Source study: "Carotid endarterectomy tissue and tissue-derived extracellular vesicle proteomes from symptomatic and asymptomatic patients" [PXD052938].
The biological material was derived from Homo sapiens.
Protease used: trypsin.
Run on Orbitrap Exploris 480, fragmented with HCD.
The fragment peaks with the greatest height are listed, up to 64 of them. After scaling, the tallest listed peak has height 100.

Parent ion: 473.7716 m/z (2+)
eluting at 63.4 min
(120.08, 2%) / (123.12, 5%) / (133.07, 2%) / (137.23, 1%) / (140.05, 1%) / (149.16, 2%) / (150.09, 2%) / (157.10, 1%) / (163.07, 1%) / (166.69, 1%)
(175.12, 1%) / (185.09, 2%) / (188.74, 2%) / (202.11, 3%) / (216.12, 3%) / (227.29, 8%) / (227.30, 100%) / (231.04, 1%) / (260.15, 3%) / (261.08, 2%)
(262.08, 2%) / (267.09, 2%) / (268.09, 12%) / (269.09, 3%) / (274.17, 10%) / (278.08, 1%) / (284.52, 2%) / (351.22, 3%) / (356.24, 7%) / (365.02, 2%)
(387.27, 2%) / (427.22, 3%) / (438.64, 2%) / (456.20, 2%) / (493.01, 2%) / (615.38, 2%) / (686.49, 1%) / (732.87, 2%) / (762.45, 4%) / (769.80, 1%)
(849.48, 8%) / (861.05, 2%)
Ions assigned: {"y1": 175.12, "y3": 387.27, "y5": 615.38, "y6": 762.45, "y7": 849.48, "b2": 185.09, "a2": 157.10, "Imm-F": 120.08}
Proposed sequence: PSFLDLVR, 80% / something else, 20%
Measured neutral mass: 945.529 Da